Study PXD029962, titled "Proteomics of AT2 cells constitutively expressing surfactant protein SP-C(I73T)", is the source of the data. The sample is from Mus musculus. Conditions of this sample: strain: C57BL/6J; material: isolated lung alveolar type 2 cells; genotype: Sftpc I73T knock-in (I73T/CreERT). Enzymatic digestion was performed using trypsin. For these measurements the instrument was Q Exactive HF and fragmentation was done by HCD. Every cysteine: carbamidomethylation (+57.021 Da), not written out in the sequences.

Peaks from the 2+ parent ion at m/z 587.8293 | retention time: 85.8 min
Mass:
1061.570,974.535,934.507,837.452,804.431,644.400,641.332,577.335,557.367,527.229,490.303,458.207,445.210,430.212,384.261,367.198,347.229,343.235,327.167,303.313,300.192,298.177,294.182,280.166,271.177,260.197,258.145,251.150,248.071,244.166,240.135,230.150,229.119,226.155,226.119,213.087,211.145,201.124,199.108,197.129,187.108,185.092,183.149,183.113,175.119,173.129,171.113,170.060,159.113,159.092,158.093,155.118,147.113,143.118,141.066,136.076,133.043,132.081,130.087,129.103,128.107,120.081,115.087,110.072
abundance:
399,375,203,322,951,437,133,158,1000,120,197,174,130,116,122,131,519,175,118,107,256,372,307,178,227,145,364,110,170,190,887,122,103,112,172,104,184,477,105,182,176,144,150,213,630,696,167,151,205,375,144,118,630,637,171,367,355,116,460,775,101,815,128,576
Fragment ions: 129.103 is y1-18, 130.087 is y1-17, 133.043 is C(cam) immonium, 143.118 is int(GI-28), 147.113 is y1, 171.113 is int(GI), 173.129 is a2, 183.113 is b2-18, 183.149 is int(PL-28), 185.092 is int(SP), 201.124 is b2, 211.145 is int(PL), 230.150 is a3, 240.135 is b3-18, 248.071 is int(CS), 258.145 is b3, 260.197 is y2, 280.166 is int(SPL-18), 298.177 is int(SPL), 347.229 is y3, 458.207 is int(ICSP), 557.367 is y5, 644.400 is y6, 804.431 is y7, 974.535 is y9, 1061.570 is y10
Interpretation: ISGICSPLSLK
Probability: 99%
Chemical formula: C51H91N13O16S
Bond coverage: 9 of 10
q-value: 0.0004
From protein: Leucine-rich repeat serine/threonine-protein kinase 2 (Lrrk2, Q5S006)
Protein's organism: Mus musculus
Measured neutral mass: 1173.644 Da